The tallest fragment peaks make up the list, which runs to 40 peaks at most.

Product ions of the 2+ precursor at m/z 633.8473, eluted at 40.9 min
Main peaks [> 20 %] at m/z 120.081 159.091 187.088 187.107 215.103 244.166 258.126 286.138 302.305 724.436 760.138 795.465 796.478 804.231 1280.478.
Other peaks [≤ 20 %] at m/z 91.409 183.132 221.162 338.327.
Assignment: DVAWAPNVGLPK 0.90
PTMs: none
Matched intensity: 58%
Protein match: WD40 repeat-like protein (G6F51_007193, A0A9P6Y9B9)
Position in protein: 189-200
Assignments:
| m/z | ion |
|---|---|
| 187.11 | a2 |
| 215.10 | b2 |
| 159.09 | imm W |
| 724.44 | y7 |
| 795.47 | y8 |
| 258.13 | int AW |
| 244.17 | y2 |
| 286.14 | b3 |

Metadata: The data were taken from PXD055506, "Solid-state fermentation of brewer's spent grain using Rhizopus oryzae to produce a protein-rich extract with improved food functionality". The study's record names Hordeum vulgare and Rhizopus arrhizus. Sample details: treatment: solid-state fermentation with Rhizopus oryzae; material: brewer's spent grain. The proteins were cleaved with trypsin. The measurements used Q Exactive HF as the mass spectrometer and HCD for fragmentation.